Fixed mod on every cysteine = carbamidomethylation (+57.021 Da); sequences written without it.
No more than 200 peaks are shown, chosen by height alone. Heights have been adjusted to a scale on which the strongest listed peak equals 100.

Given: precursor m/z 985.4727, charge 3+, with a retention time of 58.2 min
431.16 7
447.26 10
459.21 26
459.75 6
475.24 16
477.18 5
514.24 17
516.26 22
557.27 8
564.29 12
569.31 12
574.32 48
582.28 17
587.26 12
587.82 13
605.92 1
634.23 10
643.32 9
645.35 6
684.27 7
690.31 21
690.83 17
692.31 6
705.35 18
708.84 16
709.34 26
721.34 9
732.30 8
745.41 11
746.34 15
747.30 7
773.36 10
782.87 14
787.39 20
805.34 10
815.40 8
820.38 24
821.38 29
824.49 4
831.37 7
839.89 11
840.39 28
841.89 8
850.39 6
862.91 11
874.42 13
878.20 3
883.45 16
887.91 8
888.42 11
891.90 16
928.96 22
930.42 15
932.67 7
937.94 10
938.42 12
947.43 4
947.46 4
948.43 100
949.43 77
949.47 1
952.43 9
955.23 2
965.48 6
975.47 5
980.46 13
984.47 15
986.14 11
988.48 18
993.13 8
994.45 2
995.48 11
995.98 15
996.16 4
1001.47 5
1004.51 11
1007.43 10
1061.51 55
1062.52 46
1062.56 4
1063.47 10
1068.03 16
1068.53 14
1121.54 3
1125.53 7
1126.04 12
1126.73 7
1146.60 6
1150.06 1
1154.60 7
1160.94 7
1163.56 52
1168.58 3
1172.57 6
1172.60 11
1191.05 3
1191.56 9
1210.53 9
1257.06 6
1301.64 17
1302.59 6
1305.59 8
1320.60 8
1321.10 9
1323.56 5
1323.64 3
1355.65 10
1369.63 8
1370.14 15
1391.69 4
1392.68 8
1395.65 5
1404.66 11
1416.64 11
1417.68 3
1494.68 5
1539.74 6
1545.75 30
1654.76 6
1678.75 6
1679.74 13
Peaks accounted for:
| m/z | ion |
|---|---|
| 948.43 | y17++ |
| 1163.56 | y11 |
| 574.32 | y6 |
| 1545.75 | b13-H2O |
| 709.34 | b12++ isotope |
| 459.21 | internal TLED |
| 820.38 | y8 |
| 988.48 | b8 |
| 705.35 | y7 |
| 1301.64 | b11 |
| 582.28 | y11++ |
| 891.90 | y16++ |
| 1068.03 | b18++ |
| 708.84 | b12++ |
| 1068.53 | b18++ isotope |
| 874.42 | b7 |
| 938.42 | b16-NH3++ |
| 1126.04 | b19++ isotope |
| 888.42 | b15-NH3++ isotope |
| 839.89 | b14++ |
| 1172.60 | b10 |
| 1404.66 | b25++ |
| 1416.64 | b12 |
| 773.36 | b13-H2O++ |
| 937.94 | b16-H2O++ |
| 1210.53 | b21-H2O++ |
| 887.91 | b15-NH3++ |
| 1125.53 | b19++ |
| 831.37 | b14-NH3++ |
| 1154.60 | b10-H2O |
| 1678.75 | b14 |
| 975.47 | y18-NH3++ |
| 1395.65 | b25-H2O++ |
| 1391.69 | y13 |
| 1191.05 | b20++ |
Suggested sequence: KIDWETTNALEDFDITLEDMGAEVAK (90%)
Mods: none
Calculated monoisotopic mass: 2953.3903 Da
Explained intensity: 39%
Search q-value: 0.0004
Measured neutral mass: 2953.396 Da
Order not shown by the fragments: K1-T7, T16-E18, G21-A25

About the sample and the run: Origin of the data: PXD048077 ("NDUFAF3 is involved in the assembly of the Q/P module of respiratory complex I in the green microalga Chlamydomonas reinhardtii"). Organism(s): Chlamydomonas reinhardtii. Sample details: material: purified mitochondria; extract: immunoprecipitation eluate. Enzymatic digestion was performed using trypsin. Instrument: Q Exactive.